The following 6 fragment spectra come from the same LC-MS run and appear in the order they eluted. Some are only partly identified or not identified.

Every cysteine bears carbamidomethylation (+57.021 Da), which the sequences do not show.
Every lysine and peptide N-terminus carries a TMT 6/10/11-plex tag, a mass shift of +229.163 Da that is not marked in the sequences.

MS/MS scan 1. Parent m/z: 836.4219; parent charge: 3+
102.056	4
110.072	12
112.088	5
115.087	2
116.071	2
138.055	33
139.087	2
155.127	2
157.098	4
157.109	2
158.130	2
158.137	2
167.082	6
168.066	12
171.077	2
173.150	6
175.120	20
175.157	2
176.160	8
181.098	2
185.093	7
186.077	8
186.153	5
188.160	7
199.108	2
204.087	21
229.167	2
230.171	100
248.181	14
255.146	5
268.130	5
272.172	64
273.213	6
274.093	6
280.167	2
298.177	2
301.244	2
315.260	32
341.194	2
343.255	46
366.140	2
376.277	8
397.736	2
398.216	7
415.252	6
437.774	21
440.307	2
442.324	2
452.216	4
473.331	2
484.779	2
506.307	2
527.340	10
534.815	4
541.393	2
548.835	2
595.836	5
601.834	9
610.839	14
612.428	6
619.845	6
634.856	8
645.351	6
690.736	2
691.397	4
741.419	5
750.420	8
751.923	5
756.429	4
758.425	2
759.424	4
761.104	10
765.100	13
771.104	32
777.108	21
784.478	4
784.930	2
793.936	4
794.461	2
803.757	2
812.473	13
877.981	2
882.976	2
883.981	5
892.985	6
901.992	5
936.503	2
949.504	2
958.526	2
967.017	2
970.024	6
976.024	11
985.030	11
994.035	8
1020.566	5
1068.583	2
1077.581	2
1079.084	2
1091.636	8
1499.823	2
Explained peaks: 175.120 = y1 +R; 272.172 = y2 +P; 343.255 = b1 +L; 440.307 = b2 +P; 527.340 = b3 +S; 812.473 = b6 +PTS; 157.109 = y1-H2O; 255.146 = y2-NH3; 341.194 = y3-H3PO4; 610.839 = y9-H3PO4(2+); 794.461 = b6-H2O; 1091.636 = b9-H3PO4; 315.260 = a1; 784.478 = a6; 803.757 = p-H3PO4(3+); 280.167 = int. SPL-H2O; 298.177 = int. SPL; 110.072 = immonium H; 112.088 = immonium R-NH3; 230.171 = tag ion
Ranking:
#1 LPSPTSPLS[Phospho]PHSNKSS[Phospho]PR (confidence 35%)
#2 LPSPTS[Phospho]PLSPHSNKSS[Phospho]PR (confidence 25%)
#3 LPSPT[Phospho]SPLSPHSNKSS[Phospho]PR (confidence 10%)
#4 LPS[Phospho]PTSPLSPHSNKSS[Phospho]PR (confidence 5%)
Same sequence; the site is what is uncertain.

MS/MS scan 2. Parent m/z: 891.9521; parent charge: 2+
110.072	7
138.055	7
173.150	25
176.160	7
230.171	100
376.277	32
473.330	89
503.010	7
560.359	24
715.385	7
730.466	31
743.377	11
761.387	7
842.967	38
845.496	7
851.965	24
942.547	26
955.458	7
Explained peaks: 376.277 = y1 +K; 473.330 = y2 +P; 560.359 = y3 +S; 730.466 = y5 +GL; 845.496 = y6 +D; 942.547 = y7 +P; 743.377 = b5-H3PO4; 955.458 = b7-H3PO4; 842.967 = p-H3PO4(2+); 230.171 = tag ion
Ranking:
#1 SDES[Phospho]LPDGLSPK (confidence 50%)
#2 S[Phospho]DESLPDGLSPK (confidence 45%)
Same sequence; the site is what is uncertain.
Protein match: RING finger protein 214 (Rnf214, Q8BFU3)
Position in protein: 27-38

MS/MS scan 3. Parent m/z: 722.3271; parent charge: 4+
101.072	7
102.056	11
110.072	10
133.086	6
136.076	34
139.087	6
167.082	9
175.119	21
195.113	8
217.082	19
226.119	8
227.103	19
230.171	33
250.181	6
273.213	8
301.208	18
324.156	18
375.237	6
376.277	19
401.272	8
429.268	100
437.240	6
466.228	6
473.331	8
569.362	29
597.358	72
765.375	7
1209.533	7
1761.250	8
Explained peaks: 175.119 = y1 +R; 375.237 = y3 +TV; 765.375 = y7; 301.208 = b1 +A; 429.268 = b2 +Q; 597.358 = b4 +PA; 466.228 = y9-H3PO4(2+); 1209.533 = y11-H3PO4; 273.213 = a1; 401.272 = a2; 569.362 = a4; 195.113 = int. PP; 217.082 = int. SE; 226.119 = int. QP; 227.103 = int. PE; 324.156 = int. PPE; 437.240 = int. PPEL; 101.072 = immonium Q; 102.056 = immonium E; 136.076 = immonium Y; 230.171 = tag ion
Ranking:
#1 AQPAPPELNSESEDYS[Phospho]PSSSETVR (confidence 80%)

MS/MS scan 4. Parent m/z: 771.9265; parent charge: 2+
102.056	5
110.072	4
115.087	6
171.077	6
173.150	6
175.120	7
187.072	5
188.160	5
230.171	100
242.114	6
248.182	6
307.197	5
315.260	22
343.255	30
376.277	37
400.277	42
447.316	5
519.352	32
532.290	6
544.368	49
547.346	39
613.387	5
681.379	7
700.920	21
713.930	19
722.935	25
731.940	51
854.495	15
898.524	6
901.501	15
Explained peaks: 376.277 = y1 +K; 447.316 = y2 +A; 544.368 = y3 +P; 343.255 = b1 +I; 400.277 = b2 +G; 547.346 = b3 +F; 613.387 = y4-H3PO4; 898.524 = y7-H3PO4; 901.501 = b7-H3PO4; 315.260 = a1; 519.352 = a3; 722.935 = p-H3PO4(2+); 230.171 = tag ion
Ranking:
#1 IGFPSTS[Phospho]PAK (confidence 95%)
Elemental formula: C62[13C]8H114N13[15N]2O21P
Calculated monoisotopic mass: 1541.8260 Da
Protein match: CAP-Gly domain-containing linker protein 2 (Clip2, Q9Z0H8)
Position in protein: 289-298

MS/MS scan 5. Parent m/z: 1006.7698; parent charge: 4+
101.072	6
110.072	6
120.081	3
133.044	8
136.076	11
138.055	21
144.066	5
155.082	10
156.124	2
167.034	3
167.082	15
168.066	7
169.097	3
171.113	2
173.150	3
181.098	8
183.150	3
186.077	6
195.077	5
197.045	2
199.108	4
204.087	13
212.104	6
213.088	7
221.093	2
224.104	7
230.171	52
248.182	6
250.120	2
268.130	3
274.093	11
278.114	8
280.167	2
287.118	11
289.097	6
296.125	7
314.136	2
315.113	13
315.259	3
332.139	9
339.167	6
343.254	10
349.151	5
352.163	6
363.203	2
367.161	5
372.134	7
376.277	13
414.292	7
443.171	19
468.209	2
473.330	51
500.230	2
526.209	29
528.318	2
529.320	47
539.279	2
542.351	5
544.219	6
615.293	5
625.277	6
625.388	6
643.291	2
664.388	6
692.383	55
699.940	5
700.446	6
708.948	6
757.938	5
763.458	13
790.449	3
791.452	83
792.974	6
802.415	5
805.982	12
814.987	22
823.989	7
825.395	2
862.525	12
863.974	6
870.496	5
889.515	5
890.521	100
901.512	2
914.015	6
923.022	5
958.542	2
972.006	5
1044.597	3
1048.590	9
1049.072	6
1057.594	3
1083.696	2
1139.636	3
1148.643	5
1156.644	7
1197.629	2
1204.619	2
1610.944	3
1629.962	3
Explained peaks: 376.277 = y1 +K; 473.330 = y2 +P; 757.938 = y9(2+); 863.974 = y11(2+) +PD; 972.006 = y13(2+) +SE; 343.254 = b1 +L; 414.292 = b2 +A; 529.320 = b3 +D; 692.383 = b4 +Y; 791.452 = b5 +V; 890.521 = b6 +V; 1044.597 = b8 +PG; 1204.619 = b9 +C; 542.351 = y3-H3PO4; 708.948 = y9-H3PO4(2+); 814.987 = y11-H3PO4(2+); 923.022 = y13-H3PO4(2+); 958.542 = y14-H3PO4(2+); 1057.594 = y16-H3PO4(2+); 1197.629 = y18-H3PO4(2+); 315.259 = a1; 664.388 = a4; 763.458 = a5; 862.525 = a6; 155.082 = int. PG; 171.113 = int. PT-CO; 181.098 = int. PT-H2O; 199.108 = int. PT; 213.088 = int. PD; 289.097 = int. CQ; 296.125 = int. SEP-H2O; 314.136 = int. SEP; 315.113 = int. PGC; 443.171 = int. PGCQ; 544.219 = int. PGCQT; 643.291 = int. PGCQTV; 101.072 = immonium Q; 133.044 = immonium C(cam); 136.076 = immonium Y; 230.171 = tag ion
Ranking:
#1 LADYVVPGCQTVLS[Phospho]PTASEPDTTLTKTS[Phospho]PK (confidence 80%)
#2 LADYVVPGCQT[Phospho]VLSPTASEPDTTLTKTS[Phospho]PK (confidence 5%)
Same sequence; the site is what is uncertain.
Protein match: HECT domain E3 ubiquitin protein ligase 4 (Hectd4, E9Q2E4)
Position in protein: 1903-1932

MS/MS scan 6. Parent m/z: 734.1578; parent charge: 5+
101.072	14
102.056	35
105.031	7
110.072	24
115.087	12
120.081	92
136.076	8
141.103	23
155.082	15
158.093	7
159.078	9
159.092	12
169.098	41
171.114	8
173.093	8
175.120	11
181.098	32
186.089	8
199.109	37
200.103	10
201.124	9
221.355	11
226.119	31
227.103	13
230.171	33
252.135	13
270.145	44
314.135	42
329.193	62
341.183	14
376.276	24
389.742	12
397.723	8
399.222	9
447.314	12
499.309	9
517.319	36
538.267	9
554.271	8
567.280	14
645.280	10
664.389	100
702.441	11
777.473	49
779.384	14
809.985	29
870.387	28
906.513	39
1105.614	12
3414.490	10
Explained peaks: 175.120 = y1 +R; 329.193 = y3 +PG; 517.319 = b3 +SVT; 664.389 = b4 +F; 777.473 = b5 +I; 906.513 = b6 +E; 1105.614 = b8 +AQ; 158.093 = y1-NH3; 645.280 = y6-H3PO4; 870.387 = y8-H3PO4; 499.309 = b3-H2O; 141.103 = int. AP-CO; 155.082 = int. PG; 159.078 = int. TG; 169.098 = int. AP; 171.114 = int. PT-CO; 173.093 = int. TA; 181.098 = int. PT-H2O; 186.089 = int. GQ; 199.109 = int. PT; 200.103 = int. AQ; 201.124 = int. VT; 226.119 = int. QP; 227.103 = int. PE; 252.135 = int. PTA-H2O; 270.145 = int. PTA; 314.135 = int. PTD; 341.183 = int. PTAA; 567.280 = int. PEPTAA; 101.072 = immonium Q; 102.056 = immonium E; 120.081 = immonium F; 230.171 = tag ion
Ranking:
#1 SVTFIEAQPEPTAAPTDIFPATGQPQSCS[Phospho]PGR (confidence 75%)
#2 SVTFIEAQPEPTAAPTDIFPATGQPQS[Phospho]CSPGR (confidence 15%)
Same sequence; the site is what is uncertain.
Protein match: Protein unc-80 homolog (Unc80, Q8BLN6)
Position in protein: 3177-3208

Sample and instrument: Sample organism: Mus musculus. Experimental condition: method: TMT labelled, phosphopeptide enrichment, LC-MS/MS. Peptides were generated by digestion with trypsin. Fragmentation was carried out by HCD.